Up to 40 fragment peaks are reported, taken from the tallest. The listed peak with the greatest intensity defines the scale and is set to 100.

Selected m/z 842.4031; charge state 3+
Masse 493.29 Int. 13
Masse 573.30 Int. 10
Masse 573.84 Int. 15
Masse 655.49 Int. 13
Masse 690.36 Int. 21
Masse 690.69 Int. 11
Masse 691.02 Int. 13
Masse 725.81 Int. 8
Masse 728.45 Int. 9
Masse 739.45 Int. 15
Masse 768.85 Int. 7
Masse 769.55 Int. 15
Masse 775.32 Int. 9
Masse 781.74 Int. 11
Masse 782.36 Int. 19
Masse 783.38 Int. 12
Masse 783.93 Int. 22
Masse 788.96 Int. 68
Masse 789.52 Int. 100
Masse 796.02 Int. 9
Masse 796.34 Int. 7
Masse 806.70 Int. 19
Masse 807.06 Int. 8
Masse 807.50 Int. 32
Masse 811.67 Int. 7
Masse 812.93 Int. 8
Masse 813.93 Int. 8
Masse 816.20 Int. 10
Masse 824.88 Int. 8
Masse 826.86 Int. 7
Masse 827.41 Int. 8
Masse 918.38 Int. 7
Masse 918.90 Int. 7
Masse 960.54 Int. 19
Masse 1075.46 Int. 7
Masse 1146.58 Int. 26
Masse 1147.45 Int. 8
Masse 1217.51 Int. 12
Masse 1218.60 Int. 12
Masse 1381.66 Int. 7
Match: [+304.2071]-EWIDHC[+57.0215]YAADSVEEIVER
Est. probability: 90%
Theoretical neutral mass: 2524.1865 Da
Precursor error: +0.4 ppm
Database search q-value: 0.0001
Protein: 3-hydroxyisobutyryl-CoA hydrolase (KY5_0408, A0A291Q1R3)
Neutral mass: 2524.187 Da
Order not fixed by the main ion series: E1-H5, V12-R18
Labelled peaks:
1146.58  y10
690.36  b8^2
960.54  y8
573.84  y10^2
691.02  y12^2
493.29  b5^2
1217.51  y11
573.30  b6^2
725.81  b9^2
1147.45  y10 13C
826.86  b11^2
1075.46  y9

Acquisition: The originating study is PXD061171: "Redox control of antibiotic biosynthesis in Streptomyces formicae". The sample is from Streptomyces formicae. The sample: material: whole-cell biomass; medium: SFM agar; time: 5 days growth. Protein digestion was performed with trypsin. The fragmentation method was CID, and the measurements were made on Orbitrap Eclipse. Fragment masses are of low resolution, good to about 0.5 m/z.